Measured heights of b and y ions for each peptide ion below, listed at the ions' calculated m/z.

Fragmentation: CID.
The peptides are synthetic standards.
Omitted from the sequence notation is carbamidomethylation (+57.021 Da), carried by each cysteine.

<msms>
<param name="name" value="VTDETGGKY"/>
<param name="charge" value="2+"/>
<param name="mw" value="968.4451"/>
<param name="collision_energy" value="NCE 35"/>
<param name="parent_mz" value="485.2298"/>
<moz>182.0812 201.1234 212.6132 310.1761 316.1503 327.6583 367.1976 385.1718 394.6929 424.2191 435.6956 445.1929 525.2667 546.2406 603.2620 654.3093 660.2835 769.3363 788.3785 870.3840</moz>
<i>35 33 2 7 3 2 8 24 53 27 4 22 25 8 6 10 8 100 43 18</i>
<assignment>"y1+" "b2+" "y4++" "y2+" "b3+" "y6++" "y3+" "y7++" "b8++" "y4+" "y8++" "b4+" "y5+" "b5+" "b6+" "y6+" "b7+" "y7+" "b8+" "y8+"</assignment>
</msms>

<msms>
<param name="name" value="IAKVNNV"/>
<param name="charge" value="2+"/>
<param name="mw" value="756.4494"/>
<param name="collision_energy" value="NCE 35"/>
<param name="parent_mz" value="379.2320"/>
<moz>118.0863 185.1284 232.1292 313.2234 320.6925 322.6899 346.1721 412.2918 445.2405 526.3348 573.3355 640.3777 644.3726</moz>
<i>6 35 7 5 21 3 8 7 8 11 100 30 46</i>
<assignment>"y1+" "b2+" "y2+" "b3+" "b6++" "y6++" "y3+" "b4+" "y4+" "b5+" "y5+" "b6+" "y6+"</assignment>
</msms>

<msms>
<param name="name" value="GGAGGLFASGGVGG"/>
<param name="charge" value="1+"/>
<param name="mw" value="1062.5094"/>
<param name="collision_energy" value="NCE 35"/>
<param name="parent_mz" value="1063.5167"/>
<moz>504.2412 560.2827 631.3198 651.3097 718.3519 764.3937 775.3734 832.3948 878.4366 931.4632 949.4738 988.4847</moz>
<i>6 4 13 10 10 3 7 12 7 100 4 23</i>
<assignment>"y7+" "b7+" "b8+" "y8+" "b9+" "y9+" "b10+" "b11+" "y11+" "b12+" "y12+" "b13+"</assignment>
</msms>

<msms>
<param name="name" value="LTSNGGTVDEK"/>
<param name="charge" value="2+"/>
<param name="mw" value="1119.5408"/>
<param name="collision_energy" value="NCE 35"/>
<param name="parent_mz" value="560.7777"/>
<moz>215.1390 276.1554 391.1823 410.1958 416.2140 453.7118 473.2354 490.2508 504.2356 530.2569 591.2985 631.3046 648.3199 705.3414 730.3730 819.3843 845.4000 906.4163 974.4425 1007.4640</moz>
<i>20 16 14 2 5 8 4 9 12 6 5 3 14 25 3 15 24 100 5 8</i>
<assignment>"b2+" "y2+" "y3+" "y8++" "b4+" "y9++" "b5+" "y4+" "y10++" "b6+" "y5+" "b7+" "y6+" "y7+" "b8+" "y8+" "b9+" "y9+" "b10+" "y10+"</assignment>
</msms>